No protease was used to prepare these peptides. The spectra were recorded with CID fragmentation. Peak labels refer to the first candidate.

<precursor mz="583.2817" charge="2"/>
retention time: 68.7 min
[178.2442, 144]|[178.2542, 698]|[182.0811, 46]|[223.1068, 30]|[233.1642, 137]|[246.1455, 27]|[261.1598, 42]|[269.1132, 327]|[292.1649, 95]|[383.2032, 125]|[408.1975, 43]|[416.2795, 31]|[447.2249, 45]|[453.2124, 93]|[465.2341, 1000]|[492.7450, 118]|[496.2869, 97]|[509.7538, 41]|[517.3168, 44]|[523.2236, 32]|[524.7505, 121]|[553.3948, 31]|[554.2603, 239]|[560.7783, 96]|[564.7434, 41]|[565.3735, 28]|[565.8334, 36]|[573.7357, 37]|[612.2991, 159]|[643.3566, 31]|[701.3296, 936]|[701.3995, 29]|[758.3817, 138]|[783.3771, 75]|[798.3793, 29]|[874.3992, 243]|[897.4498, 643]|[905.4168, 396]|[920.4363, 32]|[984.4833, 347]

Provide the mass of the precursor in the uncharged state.
The calculation (m/z − 1.00728) × 2 returns 1164.549 Da.

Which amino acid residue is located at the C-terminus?
That is tyrosine (Y).

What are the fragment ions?
182.08 y1 +Y, 269.11 y2 +S, 465.23 y4 +PV, 612.30 y5 +F, 874.40 y7 +FD, 292.16 b2 +YK, 554.26 b4 +FD, 701.33 b5 +F, 798.38 b6 +P, 897.45 b7 +V, 984.48 b8 +S, 492.75 b8^2, 447.22 y4-H2O

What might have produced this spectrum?
YKFDFPVSY, confident
Probably co-isolated: FLM(ox)DFIHQV [z=2] - 246.15 y2, 261.16 b2, 383.20 y3, 408.20 b3, 496.29 y4, 523.22 b4, 643.36 y5, 758.38 y6, 783.38 b6, 905.42 y7, 920.44 b7